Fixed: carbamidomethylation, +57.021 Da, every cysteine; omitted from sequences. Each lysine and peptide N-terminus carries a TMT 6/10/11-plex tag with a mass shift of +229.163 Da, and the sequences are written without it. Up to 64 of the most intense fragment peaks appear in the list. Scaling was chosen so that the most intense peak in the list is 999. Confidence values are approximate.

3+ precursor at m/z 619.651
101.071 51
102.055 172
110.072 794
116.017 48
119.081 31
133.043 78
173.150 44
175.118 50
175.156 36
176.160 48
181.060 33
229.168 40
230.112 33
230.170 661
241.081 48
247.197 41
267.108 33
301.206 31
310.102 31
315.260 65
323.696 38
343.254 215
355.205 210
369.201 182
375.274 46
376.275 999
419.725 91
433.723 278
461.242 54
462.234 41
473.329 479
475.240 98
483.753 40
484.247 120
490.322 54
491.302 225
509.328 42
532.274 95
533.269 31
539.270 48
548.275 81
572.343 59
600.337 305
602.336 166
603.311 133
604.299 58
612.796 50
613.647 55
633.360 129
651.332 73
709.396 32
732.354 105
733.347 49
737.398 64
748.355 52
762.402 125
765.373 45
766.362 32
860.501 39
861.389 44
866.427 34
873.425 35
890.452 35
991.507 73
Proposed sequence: LPCHETQECPK, probability 0.99
Modified residues: only the fixed ones; Elemental formula: C73[13C]8H131N19[15N]2O24S2; Matched intensity: 70%; Bonds covered: 9 of 10; Neutral mass: 1855.931 Da
Assignments:
376.28,y1
473.33,y2
633.36,y3
762.40,y4
890.45,y5
991.51,y6
343.25,b1
600.34,b3
737.40,b4
369.20,b4^2
433.72,b5^2
484.25,b6^2
548.28,b7^2
612.80,b8^2
873.43,y5-17
475.24,b6-18^2
539.27,b7-18^2
315.26,a1
572.34,a3
709.40,a4
613.65,precursor-18^3
230.11,int TQ
267.11,int HE
101.07,Q immonium
102.06,E immonium
110.07,H immonium
133.04,C(cam) immonium
230.17,intact tag

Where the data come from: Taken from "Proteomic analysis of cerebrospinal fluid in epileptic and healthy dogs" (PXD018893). Taxon: Canis lupus familiaris. Cerebrospinal fluid proteomes of healthy dogs, dogs with idiopathic epilepsy with or without antiepileptic medication, and dogs with seizures due to structural brain abnormalities were compared. Individual samples were TMT-labelled and multiplexed with a pooled internal standard. CSF proteins (35 µg) reduced, alkylated, acetone-precipitated, trypsin-digested, TMT sixplex labelled with pooled internal standard; nanoLC on 50 cm PepMap C18, 120 min gradient, Q Exactive Plus positive mode DDA Top8 with HCD. The sample: material: cerebrospinal fluid. Cleavage enzyme: trypsin. Measured on Q Exactive Plus.